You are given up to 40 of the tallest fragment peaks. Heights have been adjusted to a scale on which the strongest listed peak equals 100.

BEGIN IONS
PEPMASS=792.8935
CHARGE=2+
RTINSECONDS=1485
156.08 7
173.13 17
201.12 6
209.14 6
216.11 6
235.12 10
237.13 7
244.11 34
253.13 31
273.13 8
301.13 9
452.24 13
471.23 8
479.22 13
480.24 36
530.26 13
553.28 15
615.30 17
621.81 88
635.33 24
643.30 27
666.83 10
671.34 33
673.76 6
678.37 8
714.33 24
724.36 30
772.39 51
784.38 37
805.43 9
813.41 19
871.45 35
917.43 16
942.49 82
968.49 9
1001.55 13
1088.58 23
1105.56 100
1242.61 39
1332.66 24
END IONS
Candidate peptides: {"GWVHYAVHRPEPH": "99%"}
Mods: none | Molecular formula: C74H101N23O17 | Precursor error: -1.3 ppm | Share of listed intensity explained: 84% | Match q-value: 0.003 | Precursor neutral mass: 1583.772 Da
Labelled peaks: 156.08 is y1, 253.13 is y2, 479.22 is y4, 635.33 is y5, 772.39 is y6, 871.45 is y7, 942.49 is y8, 1105.56 is y9, 553.28 is y9^2+, 1242.61 is y10, 621.81 is y10^2+, 671.34 is y11^2+, 244.11 is b2, 480.24 is b4, 643.30 is b5, 714.33 is b6, 813.41 is b7, 1332.66 is b11, 666.83 is b11^2+, 235.12 is y2-H2O, 216.11 is a2, 452.24 is a4, 615.30 is a5, 784.38 is precursor-NH3^2+, 209.14 is internal VH-CO, 237.13 is internal VH, 273.13 is internal HY-CO, 301.13 is internal HY, 471.23 is internal VHYA

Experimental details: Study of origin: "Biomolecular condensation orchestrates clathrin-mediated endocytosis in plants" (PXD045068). The sample was sourced from Arabidopsis thaliana. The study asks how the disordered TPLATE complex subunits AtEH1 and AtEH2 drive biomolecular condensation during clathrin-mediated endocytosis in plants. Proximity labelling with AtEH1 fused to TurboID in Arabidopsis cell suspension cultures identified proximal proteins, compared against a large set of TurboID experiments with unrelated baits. Sample conditions: strain: PSB-D; material: cell suspension culture. Proteins were proteolysed with trypsin. The data come from Q Exactive.